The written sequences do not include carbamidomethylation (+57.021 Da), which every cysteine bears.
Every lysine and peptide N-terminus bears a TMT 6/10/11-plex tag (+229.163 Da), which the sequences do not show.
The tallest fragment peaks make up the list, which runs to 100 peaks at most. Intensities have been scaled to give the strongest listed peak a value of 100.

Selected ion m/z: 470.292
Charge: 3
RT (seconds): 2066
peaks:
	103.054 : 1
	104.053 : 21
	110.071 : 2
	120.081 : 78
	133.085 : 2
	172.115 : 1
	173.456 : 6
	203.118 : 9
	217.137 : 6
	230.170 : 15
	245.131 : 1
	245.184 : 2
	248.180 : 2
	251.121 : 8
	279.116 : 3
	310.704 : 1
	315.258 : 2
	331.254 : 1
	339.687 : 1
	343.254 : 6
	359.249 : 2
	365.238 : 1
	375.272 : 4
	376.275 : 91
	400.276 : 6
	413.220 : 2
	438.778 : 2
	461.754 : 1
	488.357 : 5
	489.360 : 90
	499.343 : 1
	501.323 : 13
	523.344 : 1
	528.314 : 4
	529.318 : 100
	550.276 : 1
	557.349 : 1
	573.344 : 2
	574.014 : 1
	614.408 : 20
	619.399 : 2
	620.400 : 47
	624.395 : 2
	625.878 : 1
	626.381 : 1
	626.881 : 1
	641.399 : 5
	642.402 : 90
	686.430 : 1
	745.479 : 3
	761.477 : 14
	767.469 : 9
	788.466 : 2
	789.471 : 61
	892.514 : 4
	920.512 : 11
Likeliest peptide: LGEIFMLK
Confidence: confident
Molecular formula: C61[13C]8H115N11[15N]2O15S | From protein: Disintegrin and metalloproteinase domain-containing protein 21 (ADAM21, Q9UKJ8) | Organism: Homo sapiens | Observed mass: 1407.854 Da | Stretches of unproven order: none
Fragment assignments:
immonium M 104.053
immonium F 120.081
ML-CO internal 217.137
whole tag 230.170
ML internal 245.131
y2^2+ 245.184
FM-CO internal 251.121
FM internal 279.116
y3^2+ 310.704
a1 315.258
b1 343.254
y1-NH3 359.249
y1 376.275
b2 400.276
y2 489.360
a3 501.323
b3 529.318
a4 614.408
y3 620.400
b4-H2O 624.395
b4 642.402
a5 761.477
y4 767.469
b5 789.471
a6 892.514
b6 920.512

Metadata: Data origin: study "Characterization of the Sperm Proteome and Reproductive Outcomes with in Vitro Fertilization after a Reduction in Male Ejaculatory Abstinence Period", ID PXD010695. Sampled organism(s): Homo sapiens. The sample: material: sperm from semen; clinical group: normal. Proteins were digested with trypsin. Tandem mass spectra were obtained on Orbitrap Fusion by means of HCD fragmentation.